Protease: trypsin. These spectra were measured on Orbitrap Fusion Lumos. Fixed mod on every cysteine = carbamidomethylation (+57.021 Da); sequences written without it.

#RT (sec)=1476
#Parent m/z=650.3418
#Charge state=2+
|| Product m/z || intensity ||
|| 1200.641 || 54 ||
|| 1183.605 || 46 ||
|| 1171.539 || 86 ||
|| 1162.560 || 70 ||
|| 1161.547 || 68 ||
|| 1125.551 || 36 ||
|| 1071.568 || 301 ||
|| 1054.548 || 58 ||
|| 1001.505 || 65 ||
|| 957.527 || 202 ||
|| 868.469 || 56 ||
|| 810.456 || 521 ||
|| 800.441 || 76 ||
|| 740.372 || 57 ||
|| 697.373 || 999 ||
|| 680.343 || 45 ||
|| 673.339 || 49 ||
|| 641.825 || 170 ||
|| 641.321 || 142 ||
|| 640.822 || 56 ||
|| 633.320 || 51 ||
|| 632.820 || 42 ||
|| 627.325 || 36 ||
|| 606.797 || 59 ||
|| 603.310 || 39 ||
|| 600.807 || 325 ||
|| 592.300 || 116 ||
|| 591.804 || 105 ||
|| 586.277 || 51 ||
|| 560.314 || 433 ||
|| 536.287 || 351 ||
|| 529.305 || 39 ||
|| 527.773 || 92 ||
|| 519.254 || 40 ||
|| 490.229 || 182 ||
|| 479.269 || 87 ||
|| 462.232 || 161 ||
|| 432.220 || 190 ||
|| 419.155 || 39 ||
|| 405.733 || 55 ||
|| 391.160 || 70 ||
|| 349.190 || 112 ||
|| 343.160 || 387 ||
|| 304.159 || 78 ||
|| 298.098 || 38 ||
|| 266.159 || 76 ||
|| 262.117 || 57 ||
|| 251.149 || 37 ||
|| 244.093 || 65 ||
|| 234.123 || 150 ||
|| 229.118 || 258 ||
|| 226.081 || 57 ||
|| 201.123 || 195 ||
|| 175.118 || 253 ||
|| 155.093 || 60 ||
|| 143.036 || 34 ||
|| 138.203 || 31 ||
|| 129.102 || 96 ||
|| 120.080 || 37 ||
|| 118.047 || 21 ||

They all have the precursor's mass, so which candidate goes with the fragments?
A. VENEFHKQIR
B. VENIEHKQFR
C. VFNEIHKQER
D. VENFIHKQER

The answer is D. b and y ions with a match: 9 for A, 9 for B, 14 for C and 19 for D.

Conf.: 99%
Annotated peaks: 120.08 (Imm-F), 175.12 (y(1)), 201.12 (a(2)), 226.08 (EN-H2O internal), 229.12 (b(2)), 234.12 (NF-CO internal), 244.09 (EN internal), 251.15 (IH internal), 262.12 (NF internal), 266.16 (HK internal), 304.16 (y(2)), 343.16 (b(3)), 349.19 (y(5)++), 391.16 (ENF internal), 405.73 (y(6)++), 432.22 (y(3)), 462.23 (a(4)), 479.27 (y(7)++), 490.23 (b(4)), 527.77 (y(8)-NH3++), 536.29 (y(8)++), 560.31 (y(4)), 591.80 (y(9)-H2O++), 592.30 (y(9)-NH3++), 600.81 (y(9)++), 603.31 (b(5)), 641.83 (prec-NH3++), 680.34 (y(5)-NH3), 697.37 (y(5)), 740.37 (b(6)), 810.46 (y(6)), 868.47 (b(7)), 957.53 (y(7)), 1054.55 (y(8)-NH3), 1071.57 (y(8))